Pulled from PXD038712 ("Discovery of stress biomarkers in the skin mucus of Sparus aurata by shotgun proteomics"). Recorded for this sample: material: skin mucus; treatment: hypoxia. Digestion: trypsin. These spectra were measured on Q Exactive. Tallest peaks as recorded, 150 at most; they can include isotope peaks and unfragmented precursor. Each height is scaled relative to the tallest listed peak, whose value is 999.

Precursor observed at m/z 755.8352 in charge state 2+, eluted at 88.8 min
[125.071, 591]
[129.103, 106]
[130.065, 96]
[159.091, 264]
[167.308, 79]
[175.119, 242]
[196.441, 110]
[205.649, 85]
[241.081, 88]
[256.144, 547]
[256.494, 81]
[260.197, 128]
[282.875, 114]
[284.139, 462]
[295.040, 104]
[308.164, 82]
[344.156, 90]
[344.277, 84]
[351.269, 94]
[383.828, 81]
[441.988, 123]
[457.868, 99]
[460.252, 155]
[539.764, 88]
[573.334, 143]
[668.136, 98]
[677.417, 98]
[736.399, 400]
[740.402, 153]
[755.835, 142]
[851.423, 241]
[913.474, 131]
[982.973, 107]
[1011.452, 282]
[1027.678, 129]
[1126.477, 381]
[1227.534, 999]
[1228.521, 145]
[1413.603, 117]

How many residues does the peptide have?
12 residues.

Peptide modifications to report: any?
Affirmative: carbamidomethylation on C5.

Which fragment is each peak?
159.091: immonium W, 175.119: y1, 256.144: a2, 284.139: b2, 460.252: y4, 573.334: y5, 736.399: y6, 755.835: precursor++, 851.423: y7, 1011.452: y8, 1126.477: y9, 1227.534: y10, 1413.603: y11

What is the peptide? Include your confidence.
PWTDC[+57.0215]DYLAVDR - 0.99